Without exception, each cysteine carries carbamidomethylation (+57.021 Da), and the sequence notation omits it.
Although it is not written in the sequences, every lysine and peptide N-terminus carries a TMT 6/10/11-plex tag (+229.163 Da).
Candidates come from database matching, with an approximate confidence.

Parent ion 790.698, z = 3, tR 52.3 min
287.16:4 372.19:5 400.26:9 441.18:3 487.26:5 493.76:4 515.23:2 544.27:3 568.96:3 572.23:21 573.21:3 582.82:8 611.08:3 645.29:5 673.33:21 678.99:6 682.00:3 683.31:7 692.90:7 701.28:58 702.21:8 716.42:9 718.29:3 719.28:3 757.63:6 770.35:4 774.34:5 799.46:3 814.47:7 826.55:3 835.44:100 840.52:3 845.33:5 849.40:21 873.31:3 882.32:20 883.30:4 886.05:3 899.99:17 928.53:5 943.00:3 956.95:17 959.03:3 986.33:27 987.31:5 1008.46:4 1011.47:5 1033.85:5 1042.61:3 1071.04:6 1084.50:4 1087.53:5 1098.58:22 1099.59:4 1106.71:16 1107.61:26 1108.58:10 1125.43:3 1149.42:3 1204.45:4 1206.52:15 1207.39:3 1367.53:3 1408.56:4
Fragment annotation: 515.23 (y5); 572.23 (y6); 701.28 (y7); 873.31 (y9); 493.76 (y10(2+)); 1149.42 (y11); 1206.52 (y12); 682.00 (y13(2+)); 849.40 (y16(2+)); 1042.61 (y20(2+)); 287.16 (b1); 400.26 (b2); 487.26 (b3); 544.27 (b4); 673.33 (b5); 845.33 (b7); 1008.46 (b8); 582.82 (b9(2+)); 692.90 (b11(2+)); 835.44 (b14(2+)); 899.99 (b15(2+)); 928.53 (b16(2+)); 956.95 (b17(2+)); 1098.58 (b20(2+)); 441.18 (y4-NH3); 683.31 (y7-H2O); 770.35 (b6-H2O); 372.19 (a2); 645.29 (a5); 986.33 (y10 or y19(2+)); 573.21 (y6 iso1); 702.21 (y7 iso1); 1207.39 (y12 iso1)
Putative IDs: {"GISGEDGYRGYP(ox)GDEGGPGER": "90%"}
Formula: C96[13C]4H149N28[15N]O38; Monoisotopic mass: 2369.0723 Da; Matched intensity: 70%; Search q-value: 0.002; Protein match: Collagen alpha-3(VI) chain (Col6a3, E9PWQ3); Position in protein: 2050-2070; Measured neutral mass: 2369.072 Da

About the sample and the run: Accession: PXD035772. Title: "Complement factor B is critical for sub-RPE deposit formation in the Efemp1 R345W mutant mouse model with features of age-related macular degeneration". The specimen is from Mus musculus. Digestion: trypsin. Spectra from Orbitrap Fusion Lumos, fragmentation method CID. The fragment scans are low resolution (about ±0.5 m/z).